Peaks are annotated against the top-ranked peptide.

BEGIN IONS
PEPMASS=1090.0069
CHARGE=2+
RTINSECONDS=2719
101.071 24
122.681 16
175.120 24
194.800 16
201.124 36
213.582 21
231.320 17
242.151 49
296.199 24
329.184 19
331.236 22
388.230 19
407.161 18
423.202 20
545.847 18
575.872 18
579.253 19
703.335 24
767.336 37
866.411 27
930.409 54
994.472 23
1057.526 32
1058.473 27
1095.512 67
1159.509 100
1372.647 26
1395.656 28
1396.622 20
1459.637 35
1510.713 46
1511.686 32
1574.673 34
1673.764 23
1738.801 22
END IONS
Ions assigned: {"101.071": "imm(Q)", "175.120": "y1+", "201.124": "b2+", "242.151": "internal LQ", "296.199": "b3-H2O+", "329.184": "internal SLQ", "407.161": "internal QYD", "423.202": "y3+", "703.335": "b6-NH3+", "767.336": "y6+", "930.409": "y7+", "1058.473": "y8+", "1095.512": "y9-CH4SO+", "1159.509": "y9+", "1395.656": "b12-NH3+", "1459.637": "y12+", "1574.673": "y13+", "1738.801": "b15-H2O+"}
Best match: LSLQYDSNVTQYTNETM(ox)R
Confidence: very strong
Calculated mass: 2177.9899 Da; Mass error: +4.3 ppm; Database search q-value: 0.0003; Taxon: Saccharomyces cerevisiae

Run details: Organism: Saccharomyces cerevisiae. Experimental condition: material: mitochondria; genotype: fmp40 deletion; method: Orbitrap Exploris 480, DDA positive mode. Enzyme: trypsin. Fragmentation: HCD.